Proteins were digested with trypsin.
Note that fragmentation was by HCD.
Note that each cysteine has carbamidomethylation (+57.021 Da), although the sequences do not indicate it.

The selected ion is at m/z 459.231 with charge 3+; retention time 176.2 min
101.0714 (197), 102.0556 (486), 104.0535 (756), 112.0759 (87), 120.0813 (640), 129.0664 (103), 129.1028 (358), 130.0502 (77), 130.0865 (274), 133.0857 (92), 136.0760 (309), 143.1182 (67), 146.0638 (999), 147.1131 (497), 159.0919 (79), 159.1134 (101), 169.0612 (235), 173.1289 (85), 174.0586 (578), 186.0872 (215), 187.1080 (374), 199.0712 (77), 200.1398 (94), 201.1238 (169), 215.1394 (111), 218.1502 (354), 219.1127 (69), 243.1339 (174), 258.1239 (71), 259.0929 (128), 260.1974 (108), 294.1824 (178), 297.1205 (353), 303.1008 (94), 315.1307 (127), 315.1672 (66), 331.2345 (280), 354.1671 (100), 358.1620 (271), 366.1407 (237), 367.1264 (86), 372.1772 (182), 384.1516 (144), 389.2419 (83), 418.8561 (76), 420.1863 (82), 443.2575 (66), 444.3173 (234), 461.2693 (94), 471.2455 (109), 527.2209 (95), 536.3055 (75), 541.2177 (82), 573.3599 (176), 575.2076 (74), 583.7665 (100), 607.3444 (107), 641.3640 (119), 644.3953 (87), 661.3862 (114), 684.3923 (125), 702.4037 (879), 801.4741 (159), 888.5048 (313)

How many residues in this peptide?
Residue count: 12.

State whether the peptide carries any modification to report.
Yes, the following: acetylation on the N-terminus.

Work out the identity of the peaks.
y(1): 147.1131
y(2): 218.1502
y(3): 331.2345
y(4): 444.3173
y(5): 573.3599
y(6): 702.4037
y(7): 801.4741
y(8): 888.5048
b(1): 174.0586
b(2): 303.1008
y(1)-H2O: 129.1028
y(1)-NH3: 130.0865
y(2)-H2O: 200.1398
y(2)-NH3: 201.1238
y(6)-H2O: 684.3923
a(1): 146.0638
SV-CO internal: 159.1134
GQ internal: 186.0872
SV internal: 187.1080
EE internal: 259.0929
EGQ-H2O internal: 297.1205
EGQ internal: 315.1307
QSV internal: 315.1672
EEL-H2O internal: 354.1671
EEL internal: 372.1772
imm Q: 101.0714
imm E: 102.0556
imm M: 104.0535

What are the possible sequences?
(ac)-MEGQSVEELLAK
Chance of being right: 0.99
Apparently also in the isolation window: LEDILESINSIK/3 at m/z 458.59, with b(2) 243.1339, y(2) 260.1974, b(3) 358.1620, y(4) 461.2693, b(4) 471.2455, y(6) 661.3862